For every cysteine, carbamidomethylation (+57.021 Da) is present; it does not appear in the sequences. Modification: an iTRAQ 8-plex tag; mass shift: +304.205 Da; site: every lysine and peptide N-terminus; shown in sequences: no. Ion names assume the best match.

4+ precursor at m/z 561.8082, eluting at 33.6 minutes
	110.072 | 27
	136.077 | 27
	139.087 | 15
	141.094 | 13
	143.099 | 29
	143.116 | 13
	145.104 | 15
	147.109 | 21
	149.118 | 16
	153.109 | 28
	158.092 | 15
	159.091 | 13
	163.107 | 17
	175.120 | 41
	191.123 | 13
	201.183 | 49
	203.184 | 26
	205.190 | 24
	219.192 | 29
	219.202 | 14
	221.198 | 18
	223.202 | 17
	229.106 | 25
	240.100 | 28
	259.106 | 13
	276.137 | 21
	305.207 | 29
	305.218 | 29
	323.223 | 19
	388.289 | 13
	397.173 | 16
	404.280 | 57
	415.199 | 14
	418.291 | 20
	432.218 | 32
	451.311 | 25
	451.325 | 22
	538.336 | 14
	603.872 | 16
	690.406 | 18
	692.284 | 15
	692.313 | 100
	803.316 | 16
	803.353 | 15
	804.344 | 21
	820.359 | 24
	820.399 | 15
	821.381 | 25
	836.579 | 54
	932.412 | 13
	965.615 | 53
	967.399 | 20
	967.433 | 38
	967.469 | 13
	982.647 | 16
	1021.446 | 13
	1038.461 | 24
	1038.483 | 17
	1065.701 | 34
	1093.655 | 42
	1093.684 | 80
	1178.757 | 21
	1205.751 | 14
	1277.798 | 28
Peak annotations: 175.120 -> y1 +R; 432.218 -> y3 +QE; 692.313 -> y5 +ME; 820.359 -> y6 +Q; 967.433 -> y7 +F; 1038.461 -> y8 +A; 404.280 -> b1 +V; 836.579 -> b2 +K; 965.615 -> b3 +E; 1093.684 -> b4 +Q; 1277.798 -> b6 +LA; 158.092 -> y1-NH3; 415.199 -> y3-NH3; 1021.446 -> y8-NH3; 538.336 -> b4-H2O(2+); 690.406 -> KEQ internal
Putative IDs:
1) VKEQLAFQMEQER, probability 99%
Mods: only the fixed ones; Calculated monoisotopic mass: 2243.2194 Da; Precursor mass error: -7.0 ppm; Share of listed intensity explained: 38%; Bond coverage: 10 of 12; Taxon: Felis catus; Measured neutral mass: 2243.204 Da; Stretches of unproven order: M9-E10, Q11-E12

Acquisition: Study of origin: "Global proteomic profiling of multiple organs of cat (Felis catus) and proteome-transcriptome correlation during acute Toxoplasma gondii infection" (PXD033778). Organism of origin: Felis catus. Conditions of this sample: time: 7 days post-infection. enzyme=trypsin. Acquisition instrument: TripleTOF 5600.